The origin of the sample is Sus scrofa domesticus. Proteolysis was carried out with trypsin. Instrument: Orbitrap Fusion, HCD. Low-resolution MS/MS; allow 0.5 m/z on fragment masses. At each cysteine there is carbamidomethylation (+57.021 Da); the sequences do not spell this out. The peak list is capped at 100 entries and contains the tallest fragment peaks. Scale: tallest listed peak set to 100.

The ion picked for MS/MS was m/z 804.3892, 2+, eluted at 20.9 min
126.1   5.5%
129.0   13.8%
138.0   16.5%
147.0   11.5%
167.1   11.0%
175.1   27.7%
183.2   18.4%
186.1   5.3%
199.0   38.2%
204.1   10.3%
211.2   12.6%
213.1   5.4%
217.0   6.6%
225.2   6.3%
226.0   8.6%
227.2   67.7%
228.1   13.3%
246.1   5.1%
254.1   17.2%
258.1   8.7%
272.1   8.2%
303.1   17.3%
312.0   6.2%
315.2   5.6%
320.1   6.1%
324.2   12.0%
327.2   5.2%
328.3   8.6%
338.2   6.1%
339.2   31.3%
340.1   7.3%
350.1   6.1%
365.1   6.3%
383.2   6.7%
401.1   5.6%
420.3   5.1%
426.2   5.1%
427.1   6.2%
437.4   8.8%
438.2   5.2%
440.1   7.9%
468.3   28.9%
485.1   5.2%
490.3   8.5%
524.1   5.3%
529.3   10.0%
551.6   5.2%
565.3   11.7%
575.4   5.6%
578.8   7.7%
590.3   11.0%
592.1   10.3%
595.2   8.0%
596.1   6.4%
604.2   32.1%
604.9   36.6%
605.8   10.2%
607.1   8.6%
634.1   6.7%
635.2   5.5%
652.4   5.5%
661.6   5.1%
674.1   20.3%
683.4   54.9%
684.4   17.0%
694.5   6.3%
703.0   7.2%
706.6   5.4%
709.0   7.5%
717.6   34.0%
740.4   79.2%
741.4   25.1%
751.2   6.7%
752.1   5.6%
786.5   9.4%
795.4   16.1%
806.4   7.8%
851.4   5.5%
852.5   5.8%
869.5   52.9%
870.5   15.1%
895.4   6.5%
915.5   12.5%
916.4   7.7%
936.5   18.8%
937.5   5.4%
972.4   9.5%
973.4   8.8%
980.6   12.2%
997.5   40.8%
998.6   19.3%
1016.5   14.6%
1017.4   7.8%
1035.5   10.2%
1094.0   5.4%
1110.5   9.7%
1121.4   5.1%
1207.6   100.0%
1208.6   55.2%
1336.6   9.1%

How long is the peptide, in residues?
It contains 16 residues.

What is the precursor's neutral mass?
1606.764 Da [(m/z − 1.00728) × 2].

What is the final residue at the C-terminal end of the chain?
The residue is arginine (R).

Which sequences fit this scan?
#1 SSPEPLQEGPGPEGAR (high)

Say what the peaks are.
a2 147.0, b2 or y1 175.1, y2 246.1, b3-H2O 254.1, b3 272.1, y3 303.1, b4-H2O 383.2, b4 401.1, y10-H2O++ 490.3, y5 529.3, y12++ 604.2, y7 683.4, y7 M+1 684.4, y14++ 717.6, y8 740.4, y8 M+1 741.4, prec-H2O++ 795.4, y9 869.5, y9 M+1 870.5, y10 997.5, y10 M+1 998.6, y11 1110.5, y12 1207.6, y12 M+1 1208.6, y13 1336.6

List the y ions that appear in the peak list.
y2, y3, y5, y7, y8, y9, y10, y11, y12, y13 and y14.